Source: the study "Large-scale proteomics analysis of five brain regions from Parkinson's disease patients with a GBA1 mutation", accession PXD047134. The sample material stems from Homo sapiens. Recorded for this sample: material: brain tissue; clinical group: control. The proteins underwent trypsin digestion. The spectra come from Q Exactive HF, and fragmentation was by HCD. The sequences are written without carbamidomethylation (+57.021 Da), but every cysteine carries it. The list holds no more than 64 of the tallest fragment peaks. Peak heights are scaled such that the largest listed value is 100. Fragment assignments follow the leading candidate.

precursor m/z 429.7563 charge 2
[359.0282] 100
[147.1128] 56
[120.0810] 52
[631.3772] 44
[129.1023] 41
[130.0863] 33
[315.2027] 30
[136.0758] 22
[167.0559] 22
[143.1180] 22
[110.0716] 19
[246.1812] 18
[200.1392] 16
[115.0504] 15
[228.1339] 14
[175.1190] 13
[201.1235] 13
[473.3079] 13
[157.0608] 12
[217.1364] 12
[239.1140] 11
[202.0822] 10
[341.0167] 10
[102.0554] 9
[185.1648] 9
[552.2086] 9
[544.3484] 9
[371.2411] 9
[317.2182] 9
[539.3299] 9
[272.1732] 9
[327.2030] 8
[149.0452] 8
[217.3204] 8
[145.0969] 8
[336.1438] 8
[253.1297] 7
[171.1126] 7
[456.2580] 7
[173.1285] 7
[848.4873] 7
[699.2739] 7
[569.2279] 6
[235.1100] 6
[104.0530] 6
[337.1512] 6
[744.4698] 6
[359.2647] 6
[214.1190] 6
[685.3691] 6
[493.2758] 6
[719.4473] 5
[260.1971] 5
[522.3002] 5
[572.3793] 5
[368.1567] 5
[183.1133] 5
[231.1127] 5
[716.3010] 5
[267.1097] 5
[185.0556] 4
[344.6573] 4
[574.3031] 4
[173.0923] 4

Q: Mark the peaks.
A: 147.1128 y1+ +K, 260.1971 y2+ +I, 317.2182 y3+ +G, 544.3484 y5+ +NL, 631.3772 y6+ +S, 115.0504 b2+ +GG, 228.1339 b3+ +L, 129.1023 y1-H2O+, 130.0863 y1-NH3+, 200.1392 a3+

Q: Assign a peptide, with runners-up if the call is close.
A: GGLSNLGIK
How sure: 99%